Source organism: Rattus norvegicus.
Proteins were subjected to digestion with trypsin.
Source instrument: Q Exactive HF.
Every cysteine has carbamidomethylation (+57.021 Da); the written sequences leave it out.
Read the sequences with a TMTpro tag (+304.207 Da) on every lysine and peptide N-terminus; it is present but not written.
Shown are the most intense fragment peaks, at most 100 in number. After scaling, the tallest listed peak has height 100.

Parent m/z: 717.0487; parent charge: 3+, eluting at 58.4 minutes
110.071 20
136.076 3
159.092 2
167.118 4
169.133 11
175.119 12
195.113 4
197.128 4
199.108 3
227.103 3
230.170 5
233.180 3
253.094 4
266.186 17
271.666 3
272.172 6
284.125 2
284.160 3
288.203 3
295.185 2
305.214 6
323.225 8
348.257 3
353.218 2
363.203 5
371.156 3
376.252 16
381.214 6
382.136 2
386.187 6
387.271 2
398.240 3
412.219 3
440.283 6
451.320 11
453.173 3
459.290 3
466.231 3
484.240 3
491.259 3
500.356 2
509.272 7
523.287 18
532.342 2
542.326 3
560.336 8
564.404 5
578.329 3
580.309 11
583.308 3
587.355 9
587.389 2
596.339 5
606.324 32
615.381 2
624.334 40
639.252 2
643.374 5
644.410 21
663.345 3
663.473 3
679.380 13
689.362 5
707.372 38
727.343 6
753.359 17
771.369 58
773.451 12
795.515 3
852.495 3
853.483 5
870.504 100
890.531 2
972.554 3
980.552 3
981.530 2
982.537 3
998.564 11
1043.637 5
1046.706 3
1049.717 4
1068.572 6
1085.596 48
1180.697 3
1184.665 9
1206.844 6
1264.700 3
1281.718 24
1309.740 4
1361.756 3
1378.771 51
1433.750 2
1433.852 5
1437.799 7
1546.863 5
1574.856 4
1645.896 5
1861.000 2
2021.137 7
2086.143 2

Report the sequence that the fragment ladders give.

The precursor is at m/z 717.0487, its charge is 3+, and its neutral mass is 2148.124 Da.

Start at 19.018 (water plus a proton) and follow the y series from the C-terminus:
y1 175.119: +156.101 = R
y2 288.203: +113.084 = L/I
y3 387.271: +99.068 = V
y4 500.356: +113.085 = L/I
y5 587.389: +87.033 = S
y6 644.410: +57.021 = G
y7 773.451: +129.041 = E
y8 870.504: +97.053 = P
y9 998.564: +128.060 = Q
y10 1085.596: +87.032 = S
y11 1184.665: +99.069 = V
y12 1281.718: +97.053 = P
y13 1378.771: +97.053 = P
Whole peptide (MH+) minus the last y ion: 770.36 = a stretch of undetermined residues

Reading from the N-terminal end, the b series starts at a proton (1.007):
b1 376.252: +375.245 = A with the terminal +304.21
b2 523.287: +147.035 = M(+15.99)
b3 624.334: +101.047 = T
b4 771.369: +147.035 = M(+15.99)

The sequence assigned to this spectrum is AM[Oxidation]TM[Oxidation]PPVSQPEGSIVLR, and its computed mass is 2148.124 Da. The masses do not tell L from I, so that choice is not read from the ladders.

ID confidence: almost certain, 99%
Annotated peaks: 870.504 (y8+), 771.369 (b4+), 1378.771 (y13+), 1085.596 (y10+), 624.334 (b3+), 707.372 (b4-CH4SO+), 606.324 (b3-H2O+), 1281.718 (y12+), 644.410 (y6+), 523.287 (b2+), 753.359 (b4-H2O+), 376.252 (b1+), 175.119 (y1+), 773.451 (y7+), 169.133 (int(PV-CO)), 998.564 (y9+), 1184.665 (y11+), 560.336 (b3-CH4SO+), 509.272 (y14+++), 381.214 (int(PPVS)), 1068.572 (y10-NH3+), 305.214 (cleaved tag), 853.483 (y8-NH3+), 596.339 (a3+), 195.113 (int(PP)), 197.128 (int(PV)), 167.118 (int(PP-CO)), 199.108 (int(PE-CO)), 459.290 (b2-CH4SO+), 348.257 (a1+), 227.103 (int(PE)), 371.156 (int(PEGS)), 583.308 (int(PEGSIV)), 284.160 (int(PVS)), 484.240 (int(PEGSI)), 1264.700 (y12-NH3+), 980.552 (y9-H2O+), 412.219 (int(PVSQ)), 288.203 (y2+), 852.495 (y8-H2O+), 981.530 (y9-NH3+), 587.389 (y5+), 284.125 (int(PEG)), 387.271 (y3+), 500.356 (y4+)